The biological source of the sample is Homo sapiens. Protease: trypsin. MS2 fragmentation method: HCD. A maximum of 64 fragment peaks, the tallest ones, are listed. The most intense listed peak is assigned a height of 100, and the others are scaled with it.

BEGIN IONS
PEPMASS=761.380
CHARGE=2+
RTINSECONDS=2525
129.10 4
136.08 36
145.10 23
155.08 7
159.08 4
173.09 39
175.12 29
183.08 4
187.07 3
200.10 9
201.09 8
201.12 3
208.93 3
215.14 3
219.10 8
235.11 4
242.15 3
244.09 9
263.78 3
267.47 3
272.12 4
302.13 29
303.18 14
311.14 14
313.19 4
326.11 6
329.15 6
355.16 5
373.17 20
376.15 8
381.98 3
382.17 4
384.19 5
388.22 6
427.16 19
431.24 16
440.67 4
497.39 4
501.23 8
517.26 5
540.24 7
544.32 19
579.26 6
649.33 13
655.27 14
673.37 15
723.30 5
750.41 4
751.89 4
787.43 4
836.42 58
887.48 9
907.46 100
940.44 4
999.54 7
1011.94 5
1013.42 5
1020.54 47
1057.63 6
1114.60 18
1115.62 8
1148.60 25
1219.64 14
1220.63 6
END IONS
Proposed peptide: TAEAQLAYELQGAR with an M+1 precursor
Confidence: probable
Elemental formula: C65H105N19O23 | Bonds covered: 11 of 13 | Protein's organism: Homo sapiens | Stretches of unproven order: T1-A2, G12-A13
Fragment matches:
907.46,y8
836.42,y7
1020.54,y9
173.09,b2
136.08,imm Y
175.12,y1
302.13,b3
1148.60,y10
145.10,a2
373.17,b4
544.32,y5
431.24,y4
673.37,y6
311.14,EAQ-H2O internal
1219.64,y11
303.18,y3
200.10,AQ internal
501.23,b5
201.09,AE internal
155.08,b2-H2O
329.15,EAQ internal
355.16,b4-H2O
751.89,p-H2O++
272.12,AEA internal
183.08,AE-H2O internal
235.11,AY internal
242.15,QL internal